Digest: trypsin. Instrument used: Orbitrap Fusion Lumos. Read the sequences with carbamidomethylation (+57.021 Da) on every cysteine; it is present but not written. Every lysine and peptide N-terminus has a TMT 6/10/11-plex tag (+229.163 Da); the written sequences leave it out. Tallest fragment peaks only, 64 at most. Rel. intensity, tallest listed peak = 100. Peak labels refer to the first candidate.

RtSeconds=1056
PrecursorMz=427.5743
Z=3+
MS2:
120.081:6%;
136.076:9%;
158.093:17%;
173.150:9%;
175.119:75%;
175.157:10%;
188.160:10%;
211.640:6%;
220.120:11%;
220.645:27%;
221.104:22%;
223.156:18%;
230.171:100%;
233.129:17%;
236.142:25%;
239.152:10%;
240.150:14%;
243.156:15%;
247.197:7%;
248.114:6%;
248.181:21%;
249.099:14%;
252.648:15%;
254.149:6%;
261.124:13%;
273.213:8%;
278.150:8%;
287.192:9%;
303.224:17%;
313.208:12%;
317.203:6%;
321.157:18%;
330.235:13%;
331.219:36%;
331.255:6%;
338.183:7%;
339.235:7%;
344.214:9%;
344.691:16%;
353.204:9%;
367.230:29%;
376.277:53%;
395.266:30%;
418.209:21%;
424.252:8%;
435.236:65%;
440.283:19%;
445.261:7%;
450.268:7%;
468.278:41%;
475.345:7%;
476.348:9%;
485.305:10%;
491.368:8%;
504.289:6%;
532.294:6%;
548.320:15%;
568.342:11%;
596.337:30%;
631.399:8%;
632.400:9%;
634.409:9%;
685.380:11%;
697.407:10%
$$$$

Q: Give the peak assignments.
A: [(175.119, "y1 +R"), (338.183, "y2 +Y"), (435.236, "y3 +P"), (548.320, "y4 +I"), (685.380, "y5 +H"), (331.219, "b1 +T"), (468.278, "b2 +H"), (596.337, "b3 +Q"), (158.093, "y1-NH3"), (321.157, "y2-NH3"), (418.209, "y3-NH3"), (450.268, "b2-H2O"), (303.224, "a1"), (440.283, "a2"), (568.342, "a3"), (136.076, "immonium Y"), (230.171, "intact tag")]

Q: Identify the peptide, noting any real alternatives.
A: THQHIPYR
Conf.: 99%
Competing matches: none found

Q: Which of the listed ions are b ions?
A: b1, b2 and b3.

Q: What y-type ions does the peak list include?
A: y1, y2, y3, y4 and y5.

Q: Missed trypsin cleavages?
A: There are none.